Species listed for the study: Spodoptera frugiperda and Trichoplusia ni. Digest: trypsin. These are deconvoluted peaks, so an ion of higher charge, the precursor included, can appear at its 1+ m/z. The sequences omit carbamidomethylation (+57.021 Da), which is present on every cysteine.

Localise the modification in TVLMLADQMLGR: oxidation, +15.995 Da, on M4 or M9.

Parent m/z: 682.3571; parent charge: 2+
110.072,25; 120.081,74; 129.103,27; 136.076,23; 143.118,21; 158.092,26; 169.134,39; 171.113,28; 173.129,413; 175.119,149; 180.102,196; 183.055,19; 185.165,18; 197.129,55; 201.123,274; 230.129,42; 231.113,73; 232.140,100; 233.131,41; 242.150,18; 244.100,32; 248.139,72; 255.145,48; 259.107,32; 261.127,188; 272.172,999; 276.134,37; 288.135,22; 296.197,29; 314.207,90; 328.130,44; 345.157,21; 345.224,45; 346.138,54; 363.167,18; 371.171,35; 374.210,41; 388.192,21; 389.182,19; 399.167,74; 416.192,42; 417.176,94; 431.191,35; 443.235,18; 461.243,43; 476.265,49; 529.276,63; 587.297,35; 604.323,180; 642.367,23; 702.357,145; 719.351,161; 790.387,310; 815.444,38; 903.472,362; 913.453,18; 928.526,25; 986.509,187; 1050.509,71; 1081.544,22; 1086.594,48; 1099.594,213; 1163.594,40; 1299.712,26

With the modification at M4, the peptide reads TVLM(ox)LADQMLGR. Looking at y5 at 604.323, y7 at 790.387 and y8 at 903.472, the match is with M4, not with M9.

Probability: 0.99
Annotation: y1 at 175.119, y2 at 232.140, y3 at 345.224, y4 at 476.265, y5 at 604.323, y6 at 719.351, y7 at 790.387, y8 at 903.472, y9 at 1050.509, y10 at 1163.594, b2 at 201.123, b3 at 314.207, b4 at 461.243, y1-NH3 at 158.092, y5-NH3 at 587.297, y9-CH4SO at 986.509, y10-CH4SO at 1099.594, b3-H2O at 296.197, b4-H2O at 443.235, a2 at 173.129, internal LG-CO at 143.118, internal LG at 171.113, internal LM(ox)-CO at 233.131, internal LM(ox) at 261.127, internal LM(ox)L at 374.210